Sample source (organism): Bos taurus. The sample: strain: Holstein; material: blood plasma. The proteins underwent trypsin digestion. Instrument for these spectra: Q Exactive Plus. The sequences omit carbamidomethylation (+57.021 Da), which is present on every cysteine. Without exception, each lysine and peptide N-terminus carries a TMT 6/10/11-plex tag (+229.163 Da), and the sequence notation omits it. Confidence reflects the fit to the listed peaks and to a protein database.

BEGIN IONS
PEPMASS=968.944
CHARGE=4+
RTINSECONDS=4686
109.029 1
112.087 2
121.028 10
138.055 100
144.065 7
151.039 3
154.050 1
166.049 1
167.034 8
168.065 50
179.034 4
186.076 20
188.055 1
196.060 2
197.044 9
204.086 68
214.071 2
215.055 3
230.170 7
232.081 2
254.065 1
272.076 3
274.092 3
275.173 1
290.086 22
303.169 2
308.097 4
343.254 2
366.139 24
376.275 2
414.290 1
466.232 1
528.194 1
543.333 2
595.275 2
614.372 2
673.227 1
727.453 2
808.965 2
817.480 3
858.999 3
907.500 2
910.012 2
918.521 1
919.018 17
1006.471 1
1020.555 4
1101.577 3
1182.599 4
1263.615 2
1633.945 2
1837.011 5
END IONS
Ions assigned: y_1 +K 376.275; y_6 907.500; b_1 +L 343.254; b_2 +A 414.290; b_3 +E 543.333; b_4 +A 614.372; b_5 +L 727.453; ox HexNAc fragment 138.055; ox HexNAc fragment 144.065; ox HexNAc-2H2O 168.065; ox HexNAc-H2O 186.076; ox HexNAc 204.086; ox HexHexNAc 366.139; ox Hex2HexNAc 528.194; Y0(2+) 817.480; Y1(2+) 919.018; Y2(2+) 1020.555; Y3(2+) 1101.577; Y4(2+) 1182.599; Y0 1633.945; Y1 1837.011; tag ion 230.170
Putative peptide: LAEALTTSQNK with an N-glycan of about 2239 Da, composition not settled [good, 90%]